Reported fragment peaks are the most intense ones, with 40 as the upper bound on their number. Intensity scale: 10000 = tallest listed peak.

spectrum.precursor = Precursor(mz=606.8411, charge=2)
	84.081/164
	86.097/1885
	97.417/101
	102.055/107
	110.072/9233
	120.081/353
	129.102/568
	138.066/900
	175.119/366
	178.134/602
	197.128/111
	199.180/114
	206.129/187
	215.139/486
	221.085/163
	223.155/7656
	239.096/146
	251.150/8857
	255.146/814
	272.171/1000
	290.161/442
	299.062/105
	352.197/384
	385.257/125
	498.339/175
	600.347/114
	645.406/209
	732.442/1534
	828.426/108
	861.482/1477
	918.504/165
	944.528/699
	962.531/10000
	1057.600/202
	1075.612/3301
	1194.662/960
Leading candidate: HLTESFIIPR
Certainty: 99%
Elemental formula: C56H89N15O15
Matched intensity: 91%
Protein match: NAD(P)-dependent malic enzyme (ytsJ, A0A060HL99)
Assignments:
	84.081/164 [unassigned]
	86.097/1885 [Imm-L/I]
	97.417/101 [unassigned]
	102.055/107 [Imm-E]
	110.072/9233 [Imm-H]
	120.081/353 [Imm-F]
	129.102/568 [unassigned]
	138.066/900 [unassigned]
	175.119/366 [y1]
	178.134/602 [unassigned]
	197.128/111 [internal-LT-H2O]
	199.180/114 [unassigned]
	206.129/187 [unassigned]
	215.139/486 [internal-LT]
	221.085/163 [unassigned]
	223.155/7656 [a2]
	239.096/146 [unassigned]
	251.150/8857 [b2]
	255.146/814 [y2-NH3]
	272.171/1000 [y2]
	290.161/442 [unassigned]
	299.062/105 [unassigned]
	352.197/384 [b3]
	385.257/125 [y3]
	498.339/175 [y4]
	600.347/114 [unassigned]
	645.406/209 [y5]
	732.442/1534 [y6]
	828.426/108 [b7]
	861.482/1477 [y7]
	918.504/165 [unassigned]
	944.528/699 [y8-H2O]
	962.531/10000 [y8]
	1057.600/202 [y9-H2O]
	1075.612/3301 [y9]
	1194.662/960 [unassigned]

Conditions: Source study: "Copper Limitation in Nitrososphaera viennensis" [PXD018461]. The sample was sourced from Nitrososphaera viennensis EN76. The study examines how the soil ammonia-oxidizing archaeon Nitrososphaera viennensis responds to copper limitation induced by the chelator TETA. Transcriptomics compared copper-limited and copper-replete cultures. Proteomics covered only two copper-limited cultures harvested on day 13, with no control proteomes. Recorded for this sample: strain: EN76; material: cells; treatment: copper limitation (TETA chelator); time: 13 days; extract: TRIzol protein extract. For digestion, trypsin was used. Note that the instrument was Q Exactive Plus. Multiply charged fragments may be listed at their singly charged m/z, since the data were charge-deconvoluted.